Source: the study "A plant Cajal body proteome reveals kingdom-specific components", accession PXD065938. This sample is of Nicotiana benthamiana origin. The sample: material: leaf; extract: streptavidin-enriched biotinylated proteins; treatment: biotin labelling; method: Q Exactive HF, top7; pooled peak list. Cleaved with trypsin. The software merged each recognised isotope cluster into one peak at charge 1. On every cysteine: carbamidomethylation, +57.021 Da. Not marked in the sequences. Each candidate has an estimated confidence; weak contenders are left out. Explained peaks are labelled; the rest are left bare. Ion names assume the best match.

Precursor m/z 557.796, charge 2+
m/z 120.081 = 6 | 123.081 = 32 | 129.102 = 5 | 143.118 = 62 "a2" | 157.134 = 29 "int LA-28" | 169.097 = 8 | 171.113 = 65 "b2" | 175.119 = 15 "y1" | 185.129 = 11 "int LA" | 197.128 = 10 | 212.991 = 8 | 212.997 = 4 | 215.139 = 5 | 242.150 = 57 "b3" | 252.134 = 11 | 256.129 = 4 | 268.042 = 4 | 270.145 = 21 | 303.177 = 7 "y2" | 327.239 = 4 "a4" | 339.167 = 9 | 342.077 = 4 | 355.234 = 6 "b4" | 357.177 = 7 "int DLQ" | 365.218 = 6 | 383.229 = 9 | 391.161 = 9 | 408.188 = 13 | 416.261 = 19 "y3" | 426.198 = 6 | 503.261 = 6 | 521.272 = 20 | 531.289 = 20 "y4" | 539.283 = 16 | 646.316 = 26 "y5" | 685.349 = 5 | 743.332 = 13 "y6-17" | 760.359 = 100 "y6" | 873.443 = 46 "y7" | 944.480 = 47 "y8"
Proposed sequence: GLALNDDLQR
Conf.: 99%
Theoretical neutral mass: 1113.5778 Da
Share of listed intensity explained: 71%
Backbone bonds with an ion: 8 of 9
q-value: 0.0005
Order taken from the database: G1-L2